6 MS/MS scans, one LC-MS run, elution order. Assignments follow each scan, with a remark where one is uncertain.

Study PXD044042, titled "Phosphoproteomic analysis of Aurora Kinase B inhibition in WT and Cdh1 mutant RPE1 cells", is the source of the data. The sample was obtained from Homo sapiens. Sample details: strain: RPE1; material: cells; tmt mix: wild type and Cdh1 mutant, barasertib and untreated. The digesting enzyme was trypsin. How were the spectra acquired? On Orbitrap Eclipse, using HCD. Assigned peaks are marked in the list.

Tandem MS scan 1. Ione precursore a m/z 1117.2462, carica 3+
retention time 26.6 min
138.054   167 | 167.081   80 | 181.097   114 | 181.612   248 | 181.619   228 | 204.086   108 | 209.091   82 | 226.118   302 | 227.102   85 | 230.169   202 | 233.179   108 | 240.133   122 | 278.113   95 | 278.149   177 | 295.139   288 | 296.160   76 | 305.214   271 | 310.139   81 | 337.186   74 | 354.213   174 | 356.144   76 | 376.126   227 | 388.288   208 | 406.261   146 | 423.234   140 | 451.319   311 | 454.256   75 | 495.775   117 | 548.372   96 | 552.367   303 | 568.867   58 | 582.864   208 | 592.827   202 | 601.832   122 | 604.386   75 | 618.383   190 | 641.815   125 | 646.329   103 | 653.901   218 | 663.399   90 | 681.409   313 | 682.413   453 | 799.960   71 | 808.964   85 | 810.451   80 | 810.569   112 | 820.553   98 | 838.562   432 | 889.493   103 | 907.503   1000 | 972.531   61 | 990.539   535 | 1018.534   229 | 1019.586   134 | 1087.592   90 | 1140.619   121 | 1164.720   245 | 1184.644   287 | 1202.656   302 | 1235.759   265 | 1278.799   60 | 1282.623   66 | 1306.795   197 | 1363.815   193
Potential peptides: not identified

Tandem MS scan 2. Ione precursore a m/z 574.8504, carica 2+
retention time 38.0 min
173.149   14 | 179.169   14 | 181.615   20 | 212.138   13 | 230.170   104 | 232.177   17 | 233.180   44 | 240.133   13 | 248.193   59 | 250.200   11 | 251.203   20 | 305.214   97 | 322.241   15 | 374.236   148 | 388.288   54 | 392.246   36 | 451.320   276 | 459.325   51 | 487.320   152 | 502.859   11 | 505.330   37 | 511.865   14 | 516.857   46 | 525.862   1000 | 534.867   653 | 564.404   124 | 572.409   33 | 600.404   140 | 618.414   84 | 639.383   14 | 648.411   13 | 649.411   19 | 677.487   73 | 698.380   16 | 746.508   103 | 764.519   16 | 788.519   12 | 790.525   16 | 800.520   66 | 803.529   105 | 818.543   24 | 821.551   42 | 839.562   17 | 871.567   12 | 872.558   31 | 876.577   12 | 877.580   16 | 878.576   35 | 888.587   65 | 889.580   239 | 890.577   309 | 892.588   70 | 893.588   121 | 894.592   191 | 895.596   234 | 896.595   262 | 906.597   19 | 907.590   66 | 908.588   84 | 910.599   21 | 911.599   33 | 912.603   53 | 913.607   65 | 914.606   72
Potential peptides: not identified

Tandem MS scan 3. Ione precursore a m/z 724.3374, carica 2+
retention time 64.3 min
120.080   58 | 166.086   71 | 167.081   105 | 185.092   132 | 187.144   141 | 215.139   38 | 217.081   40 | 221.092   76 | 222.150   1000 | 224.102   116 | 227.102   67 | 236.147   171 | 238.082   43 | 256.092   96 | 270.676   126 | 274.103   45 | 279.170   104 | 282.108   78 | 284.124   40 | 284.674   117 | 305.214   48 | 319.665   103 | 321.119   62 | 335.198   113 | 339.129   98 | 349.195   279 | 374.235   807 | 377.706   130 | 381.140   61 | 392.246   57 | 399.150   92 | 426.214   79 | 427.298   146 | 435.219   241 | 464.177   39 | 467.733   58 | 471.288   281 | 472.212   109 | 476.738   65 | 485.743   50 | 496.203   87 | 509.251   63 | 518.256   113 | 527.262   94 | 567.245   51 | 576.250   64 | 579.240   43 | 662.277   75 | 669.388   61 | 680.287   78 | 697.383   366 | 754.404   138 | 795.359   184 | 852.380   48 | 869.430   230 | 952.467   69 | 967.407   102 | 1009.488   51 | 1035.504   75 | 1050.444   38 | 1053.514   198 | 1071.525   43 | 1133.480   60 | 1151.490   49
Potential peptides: no confident match

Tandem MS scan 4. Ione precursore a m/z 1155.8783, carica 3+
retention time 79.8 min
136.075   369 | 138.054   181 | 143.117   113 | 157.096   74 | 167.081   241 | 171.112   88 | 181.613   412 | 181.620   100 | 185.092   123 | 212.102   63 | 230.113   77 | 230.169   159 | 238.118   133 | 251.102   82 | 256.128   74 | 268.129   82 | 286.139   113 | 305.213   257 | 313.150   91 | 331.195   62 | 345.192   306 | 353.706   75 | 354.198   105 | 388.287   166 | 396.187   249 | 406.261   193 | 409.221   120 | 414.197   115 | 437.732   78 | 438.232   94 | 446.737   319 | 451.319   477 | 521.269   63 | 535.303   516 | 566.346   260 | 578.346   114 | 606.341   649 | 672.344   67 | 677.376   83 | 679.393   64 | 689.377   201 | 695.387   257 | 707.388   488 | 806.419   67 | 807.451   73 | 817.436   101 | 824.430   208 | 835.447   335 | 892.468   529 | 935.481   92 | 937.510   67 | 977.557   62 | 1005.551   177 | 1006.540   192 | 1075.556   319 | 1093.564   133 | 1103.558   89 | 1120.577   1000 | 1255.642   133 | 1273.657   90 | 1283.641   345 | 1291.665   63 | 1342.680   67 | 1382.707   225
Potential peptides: not identified

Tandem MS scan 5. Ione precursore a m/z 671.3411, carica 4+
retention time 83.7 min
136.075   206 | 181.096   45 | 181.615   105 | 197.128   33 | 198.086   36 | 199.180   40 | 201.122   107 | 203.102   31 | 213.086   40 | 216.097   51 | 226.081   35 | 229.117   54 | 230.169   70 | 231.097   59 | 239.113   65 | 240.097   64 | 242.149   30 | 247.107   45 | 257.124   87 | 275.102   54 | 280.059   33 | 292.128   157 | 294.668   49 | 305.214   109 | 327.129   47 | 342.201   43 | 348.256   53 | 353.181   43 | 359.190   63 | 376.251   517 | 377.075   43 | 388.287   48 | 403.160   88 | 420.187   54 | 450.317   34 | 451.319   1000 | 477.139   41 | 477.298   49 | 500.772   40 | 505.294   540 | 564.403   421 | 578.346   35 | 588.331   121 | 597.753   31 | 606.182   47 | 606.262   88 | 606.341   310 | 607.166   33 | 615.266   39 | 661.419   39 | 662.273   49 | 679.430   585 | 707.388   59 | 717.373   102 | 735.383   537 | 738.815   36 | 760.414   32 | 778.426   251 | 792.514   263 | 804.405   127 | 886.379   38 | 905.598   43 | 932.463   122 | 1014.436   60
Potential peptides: no confident match

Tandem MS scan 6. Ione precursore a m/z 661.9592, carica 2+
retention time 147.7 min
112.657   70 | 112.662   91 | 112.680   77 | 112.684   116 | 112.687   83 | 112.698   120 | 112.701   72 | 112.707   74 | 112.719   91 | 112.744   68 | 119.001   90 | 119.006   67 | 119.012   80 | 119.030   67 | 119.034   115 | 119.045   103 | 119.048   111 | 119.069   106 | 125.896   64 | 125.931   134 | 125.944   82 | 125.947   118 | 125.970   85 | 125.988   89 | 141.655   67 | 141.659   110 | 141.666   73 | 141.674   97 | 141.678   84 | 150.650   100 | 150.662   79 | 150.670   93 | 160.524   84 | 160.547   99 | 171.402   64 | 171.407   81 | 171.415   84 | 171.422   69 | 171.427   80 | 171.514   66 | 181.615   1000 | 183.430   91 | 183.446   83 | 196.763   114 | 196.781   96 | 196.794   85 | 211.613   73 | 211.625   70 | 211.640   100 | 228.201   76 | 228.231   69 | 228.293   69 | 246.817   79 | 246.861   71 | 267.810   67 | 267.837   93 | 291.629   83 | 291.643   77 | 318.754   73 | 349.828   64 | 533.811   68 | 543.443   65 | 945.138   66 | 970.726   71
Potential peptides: unidentified